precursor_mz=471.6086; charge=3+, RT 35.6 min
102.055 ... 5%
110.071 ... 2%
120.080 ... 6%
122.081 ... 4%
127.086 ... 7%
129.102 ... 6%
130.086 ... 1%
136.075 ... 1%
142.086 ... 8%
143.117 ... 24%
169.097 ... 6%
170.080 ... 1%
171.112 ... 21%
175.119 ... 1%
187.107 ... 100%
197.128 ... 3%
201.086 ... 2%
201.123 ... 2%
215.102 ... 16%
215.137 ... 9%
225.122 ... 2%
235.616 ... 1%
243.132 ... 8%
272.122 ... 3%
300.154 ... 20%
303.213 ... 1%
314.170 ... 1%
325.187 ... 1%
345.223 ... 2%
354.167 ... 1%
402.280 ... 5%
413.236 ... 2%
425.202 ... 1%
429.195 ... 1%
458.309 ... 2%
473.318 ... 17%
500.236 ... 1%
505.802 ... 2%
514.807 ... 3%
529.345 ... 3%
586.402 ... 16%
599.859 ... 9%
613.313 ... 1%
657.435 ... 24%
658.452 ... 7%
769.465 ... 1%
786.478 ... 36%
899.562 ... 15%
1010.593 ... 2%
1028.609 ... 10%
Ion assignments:
* 102.055 = immonium E
* 129.102 = y1-H2O
* 130.086 = y1-NH3
* 143.117 = int(GI-CO)
* 171.112 = int(GI)
* 187.107 = a2
* 201.086 = int(EA)
* 215.102 = b2
* 215.137 = int(IE-CO)
* 225.122 = int(IE-H2O)
* 243.132 = int(IE)
* 272.122 = b3
* 300.154 = int(GIE)
* 303.213 = y2
* 314.170 = int(IEA)
* 402.280 = y3
* 413.236 = int(GIEI)
* 473.318 = y4
* 505.802 = y9-H2O^2
* 514.807 = y9^2
* 586.402 = y5
* 599.859 = y11^2
* 657.435 = y6
* 786.478 = y7
* 899.562 = y8
* 1010.593 = y9-H2O
* 1028.609 = y9
First choice: DVGIEIEAIAVRK (confident, 99%)
Modifications: none | Chemical formula: C62H109N17O20 | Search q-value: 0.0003 | Protein: Translation initiation inhibitor (VC_2512, Q9KP64) | Residues: 117-129 | Species: Vibrio cholerae

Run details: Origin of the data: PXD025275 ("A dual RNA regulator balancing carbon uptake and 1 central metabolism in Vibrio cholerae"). The biological source of the sample is Vibrio cholerae O1 biovar El Tor str. N16961. Conditions of this sample: material: cell lysate immunoprecipitate; genotype: wild type with empty vector control; treatment: anti-FLAG pull-down; medium: LB; time: mid-log phase. The enzyme used for digestion was trypsin. Fragment spectra were generated by HCD and measured on Q Exactive Plus.